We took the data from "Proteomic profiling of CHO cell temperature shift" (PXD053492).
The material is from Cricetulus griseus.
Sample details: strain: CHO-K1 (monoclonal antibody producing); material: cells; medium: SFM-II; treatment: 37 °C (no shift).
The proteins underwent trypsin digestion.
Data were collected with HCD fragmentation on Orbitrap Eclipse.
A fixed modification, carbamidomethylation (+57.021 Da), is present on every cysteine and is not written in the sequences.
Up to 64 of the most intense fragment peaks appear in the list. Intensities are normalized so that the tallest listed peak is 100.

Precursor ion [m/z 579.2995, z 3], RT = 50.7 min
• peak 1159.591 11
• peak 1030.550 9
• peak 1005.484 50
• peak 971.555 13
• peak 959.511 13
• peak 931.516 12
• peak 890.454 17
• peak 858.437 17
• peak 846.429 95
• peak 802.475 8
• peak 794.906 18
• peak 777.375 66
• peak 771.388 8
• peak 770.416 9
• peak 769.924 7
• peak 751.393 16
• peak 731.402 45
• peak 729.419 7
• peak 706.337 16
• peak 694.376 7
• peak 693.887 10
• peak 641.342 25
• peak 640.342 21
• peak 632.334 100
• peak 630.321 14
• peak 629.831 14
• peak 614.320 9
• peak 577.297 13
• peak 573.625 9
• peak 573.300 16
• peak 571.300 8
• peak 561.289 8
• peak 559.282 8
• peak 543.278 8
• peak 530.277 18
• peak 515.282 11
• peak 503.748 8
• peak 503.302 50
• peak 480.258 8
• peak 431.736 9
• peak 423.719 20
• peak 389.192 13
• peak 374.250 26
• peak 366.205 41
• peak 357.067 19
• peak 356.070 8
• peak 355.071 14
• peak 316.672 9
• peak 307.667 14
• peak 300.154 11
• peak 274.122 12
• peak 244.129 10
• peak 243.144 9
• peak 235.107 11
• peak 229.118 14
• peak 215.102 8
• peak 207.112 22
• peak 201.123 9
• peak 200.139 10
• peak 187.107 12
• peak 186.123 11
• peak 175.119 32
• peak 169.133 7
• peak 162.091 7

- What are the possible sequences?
  FSDKVEAIDVEEAKR - 0.99

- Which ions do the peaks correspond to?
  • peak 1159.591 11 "y10"
• peak 1030.550 9 "y9"
• peak 1005.484 50 "b9"
• peak 971.555 13 "?"
• peak 959.511 13 "y8"
• peak 931.516 12 "?"
• peak 890.454 17 "b8"
• peak 858.437 17 "?"
• peak 846.429 95 "y7"
• peak 802.475 8 "?"
• peak 794.906 18 "y14++"
• peak 777.375 66 "b7"
• peak 771.388 8 "?"
• peak 770.416 9 "?"
• peak 769.924 7 "?"
• peak 751.393 16 "y13++"
• peak 731.402 45 "y6"
• peak 729.419 7 "?"
• peak 706.337 16 "b6"
• peak 694.376 7 "?"
• peak 693.887 10 "y12++"
• peak 641.342 25 "?"
• peak 640.342 21 "?"
• peak 632.334 100 "y5"
• peak 630.321 14 "?"
• peak 629.831 14 "y11++"
• peak 614.320 9 "y5-H2O"
• peak 577.297 13 "b5"
• peak 573.625 9 "precursor-NH3+++"
• peak 573.300 16 "precursor-H2O+++"
• peak 571.300 8 "y10-H2O++"
• peak 561.289 8 "?"
• peak 559.282 8 "b5-H2O"
• peak 543.278 8 "?"
• peak 530.277 18 "y14+++"
• peak 515.282 11 "?"
• peak 503.748 8 "?"
• peak 503.302 50 "?"
• peak 480.258 8 "y8++"
• peak 431.736 9 "?"
• peak 423.719 20 "y7++"
• peak 389.192 13 "b7++"
• peak 374.250 26 "y3"
• peak 366.205 41 "y6++"
• peak 357.067 19 "?"
• peak 356.070 8 "?"
• peak 355.071 14 "?"
• peak 316.672 9 "y5++"
• peak 307.667 14 "y5-H2O++"
• peak 300.154 11 "internal-VEA"
• peak 274.122 12 "?"
• peak 244.129 10 "internal-DK"
• peak 243.144 9 "y4-H2O++"
• peak 235.107 11 "b2"
• peak 229.118 14 "internal-VE"
• peak 215.102 8 "internal-DV"
• peak 207.112 22 "a2"
• peak 201.123 9 "internal-VE-CO"
• peak 200.139 10 "internal-AK"
• peak 187.107 12 "internal-DV-CO"
• peak 186.123 11 "?"
• peak 175.119 32 "y1"
• peak 169.133 7 "?"
• peak 162.091 7 "?"